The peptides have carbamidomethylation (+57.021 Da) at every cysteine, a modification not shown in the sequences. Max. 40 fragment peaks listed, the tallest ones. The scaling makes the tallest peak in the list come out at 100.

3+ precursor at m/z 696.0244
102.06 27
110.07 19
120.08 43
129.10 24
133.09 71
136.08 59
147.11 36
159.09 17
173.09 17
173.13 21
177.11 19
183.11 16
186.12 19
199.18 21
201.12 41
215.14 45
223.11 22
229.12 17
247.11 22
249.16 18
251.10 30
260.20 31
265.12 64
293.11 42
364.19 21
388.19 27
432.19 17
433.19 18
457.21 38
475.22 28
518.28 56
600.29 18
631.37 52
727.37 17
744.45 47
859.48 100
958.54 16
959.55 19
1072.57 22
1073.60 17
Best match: EYLSYLGSTNVDLIEELK 99%
PTMs: none
Calculated monoisotopic mass: 2085.0518 Da
Matched intensity: 63%
Bond coverage: 8 of 17
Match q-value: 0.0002
Measured neutral mass: 2085.051 Da
Order not shown by the fragments: E1-Y2, L3-N10
Peaks accounted for:
a1	102.06
y1-H2O	129.10
imm(Y)	136.08
y1	147.11
int LS-CO	173.13
int LS-H2O	183.11
int LS	201.12
int SY-CO	223.11
int DL	229.12
int SY	251.10
y2	260.20
a2	265.12
b2	293.11
int YLS	364.19
b3-H2O	388.19
b4-H2O	475.22
y4	518.28
y5	631.37
y6	744.45
y7	859.48
y8	958.54
y8 iso1	959.55

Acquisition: In terms of species, the sample is from Marchantia polymorpha. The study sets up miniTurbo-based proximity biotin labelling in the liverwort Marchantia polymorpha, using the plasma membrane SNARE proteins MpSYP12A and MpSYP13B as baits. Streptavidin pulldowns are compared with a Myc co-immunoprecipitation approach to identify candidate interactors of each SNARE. Proteolysis was carried out with trypsin. The instrument was Q Exactive, and the fragmentation method was HCD.